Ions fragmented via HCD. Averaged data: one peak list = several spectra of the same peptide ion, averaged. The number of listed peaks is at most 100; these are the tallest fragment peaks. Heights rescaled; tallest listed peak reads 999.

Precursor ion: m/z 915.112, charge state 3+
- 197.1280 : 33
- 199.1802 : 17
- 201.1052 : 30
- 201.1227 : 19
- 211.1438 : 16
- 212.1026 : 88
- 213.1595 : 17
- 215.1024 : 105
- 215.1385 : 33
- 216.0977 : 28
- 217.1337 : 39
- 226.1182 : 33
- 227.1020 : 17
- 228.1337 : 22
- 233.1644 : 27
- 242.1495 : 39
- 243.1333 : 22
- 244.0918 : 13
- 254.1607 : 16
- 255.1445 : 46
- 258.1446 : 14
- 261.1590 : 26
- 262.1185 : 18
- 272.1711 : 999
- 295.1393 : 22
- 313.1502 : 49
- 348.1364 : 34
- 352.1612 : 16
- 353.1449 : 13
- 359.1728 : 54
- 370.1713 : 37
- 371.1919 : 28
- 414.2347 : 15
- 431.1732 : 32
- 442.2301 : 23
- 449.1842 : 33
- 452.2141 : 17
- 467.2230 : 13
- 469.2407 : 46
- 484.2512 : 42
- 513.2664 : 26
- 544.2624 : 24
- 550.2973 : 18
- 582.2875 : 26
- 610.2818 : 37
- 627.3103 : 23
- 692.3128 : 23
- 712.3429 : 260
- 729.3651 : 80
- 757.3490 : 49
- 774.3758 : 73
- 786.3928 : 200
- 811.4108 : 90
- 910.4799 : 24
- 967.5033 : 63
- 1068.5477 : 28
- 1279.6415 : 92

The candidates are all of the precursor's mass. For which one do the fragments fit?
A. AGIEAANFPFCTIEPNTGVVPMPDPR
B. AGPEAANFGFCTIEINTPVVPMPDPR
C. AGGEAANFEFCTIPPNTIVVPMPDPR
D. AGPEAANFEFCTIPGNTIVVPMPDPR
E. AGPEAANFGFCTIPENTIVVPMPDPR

A, which is AGIEAANFPFCTIEPNTGVVPMPDPR.

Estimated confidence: 99%
Fragment ions: 197.1280 [int(VP)], 212.1026 [int(PN)], 215.1385 [int(TI)], 216.0977 [int(NT)], 227.1020 [int(EP)], 242.1495 [b3], 243.1333 [int(IE)], 254.1607 [y2-H2O], 255.1445 [y2-NH3], 258.1446 [int(TGV)], 262.1185 [int(NF)], 272.1711 [y2], 295.1393 [int(PNT-H2O)], 313.1502 [int(PNT)], 348.1364 [int(PFC)], 359.1728 [int(NFP)], 370.1713 [y3-NH3], 371.1919 [b4], 414.2347 [a5], 442.2301 [b5], 449.1842 [int(PFCT)], 467.2230 [y4-NH3], 469.2407 [int(PNTGV)], 484.2512 [y4], 513.2664 [b6], 610.2818 [b7-NH3], 627.3103 [b7], 712.3429 [y6], 757.3490 [b8-NH3], 774.3758 [b8], 811.4108 [y7], 910.4799 [y8], 967.5033 [y9], 1068.5477 [y10], 1279.6415 [y12]